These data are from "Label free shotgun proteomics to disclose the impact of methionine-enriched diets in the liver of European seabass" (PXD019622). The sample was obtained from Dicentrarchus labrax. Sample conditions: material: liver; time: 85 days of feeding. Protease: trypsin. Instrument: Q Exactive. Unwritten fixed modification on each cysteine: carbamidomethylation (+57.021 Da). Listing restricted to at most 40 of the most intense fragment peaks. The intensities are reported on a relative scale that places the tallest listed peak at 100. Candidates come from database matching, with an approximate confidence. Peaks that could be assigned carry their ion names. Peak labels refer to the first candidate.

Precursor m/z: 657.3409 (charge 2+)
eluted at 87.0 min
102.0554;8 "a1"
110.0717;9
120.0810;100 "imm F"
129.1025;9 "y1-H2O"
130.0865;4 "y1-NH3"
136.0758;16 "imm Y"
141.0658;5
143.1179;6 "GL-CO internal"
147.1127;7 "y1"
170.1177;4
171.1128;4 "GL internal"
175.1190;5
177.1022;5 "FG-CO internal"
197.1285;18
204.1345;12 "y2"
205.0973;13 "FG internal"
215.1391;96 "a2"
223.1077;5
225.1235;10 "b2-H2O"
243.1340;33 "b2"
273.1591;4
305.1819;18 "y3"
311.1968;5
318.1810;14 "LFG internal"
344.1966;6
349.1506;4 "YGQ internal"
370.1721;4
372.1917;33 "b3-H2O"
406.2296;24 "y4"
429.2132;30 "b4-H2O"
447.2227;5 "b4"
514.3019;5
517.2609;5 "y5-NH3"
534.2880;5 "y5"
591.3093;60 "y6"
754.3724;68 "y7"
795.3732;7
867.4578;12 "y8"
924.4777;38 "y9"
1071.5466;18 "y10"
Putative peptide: ELFGLYGQTTGK
Certainty: confident
Modifications: none | Formula: C60H92N14O19 | Backbone bonds with an ion: 10 of 11 | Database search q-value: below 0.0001 | Species: Dicentrarchus labrax | Observed mass: 1312.667 Da